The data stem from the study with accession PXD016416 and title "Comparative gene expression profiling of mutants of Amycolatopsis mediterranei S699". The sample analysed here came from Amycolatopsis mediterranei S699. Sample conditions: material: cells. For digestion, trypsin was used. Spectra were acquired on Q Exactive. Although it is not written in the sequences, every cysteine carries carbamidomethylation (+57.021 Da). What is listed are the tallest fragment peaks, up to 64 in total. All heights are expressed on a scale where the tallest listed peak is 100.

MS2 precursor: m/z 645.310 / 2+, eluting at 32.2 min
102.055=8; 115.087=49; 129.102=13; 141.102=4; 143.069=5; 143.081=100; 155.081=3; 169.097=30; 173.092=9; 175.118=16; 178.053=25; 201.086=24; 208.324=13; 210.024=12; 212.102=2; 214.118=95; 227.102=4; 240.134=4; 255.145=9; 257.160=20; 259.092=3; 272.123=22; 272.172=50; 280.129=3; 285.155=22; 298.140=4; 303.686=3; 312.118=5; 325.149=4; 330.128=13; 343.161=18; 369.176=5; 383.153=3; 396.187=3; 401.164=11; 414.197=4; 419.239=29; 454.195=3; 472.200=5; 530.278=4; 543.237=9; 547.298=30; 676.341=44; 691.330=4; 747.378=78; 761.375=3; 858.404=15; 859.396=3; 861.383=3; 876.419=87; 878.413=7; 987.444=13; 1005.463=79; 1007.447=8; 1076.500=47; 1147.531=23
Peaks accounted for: 175.118 is y1 +R | 272.172 is y2 +P | 419.239 is y3 +F | 547.298 is y4 +Q | 676.341 is y5 +E | 747.378 is y6 +A | 876.419 is y7 +E | 1005.463 is y8 +E | 1076.500 is y9 +A | 1147.531 is y10 +A | 143.081 is b2 +AA | 214.118 is b3 +A | 285.155 is b4 +A | 414.197 is b5 +E | 543.237 is b6 +E | 255.145 is y2-NH3 | 858.404 is y7-H2O | 859.396 is y7-NH3 | 987.444 is y8-H2O | 396.187 is b5-H2O | 115.087 is a2 | 257.160 is a4 | 173.092 is AE-CO internal | 201.086 is AE internal | 259.092 is EE internal | 272.123 is AAE internal | 312.118 is AEE-H2O internal | 330.128 is AEE internal | 343.161 is AAAE internal | 401.164 is AAEE internal | 102.055 is immonium E
Likeliest peptide: AAAAEEAEQFPR
ID confidence: firm
Other possibilities: nothing close
PTMs: none; Theoretical neutral mass: 1288.6048 Da; Matched intensity: 84%; Backbone bonds with an ion: 10 of 11; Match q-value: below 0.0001; Species: Amycolatopsis mediterranei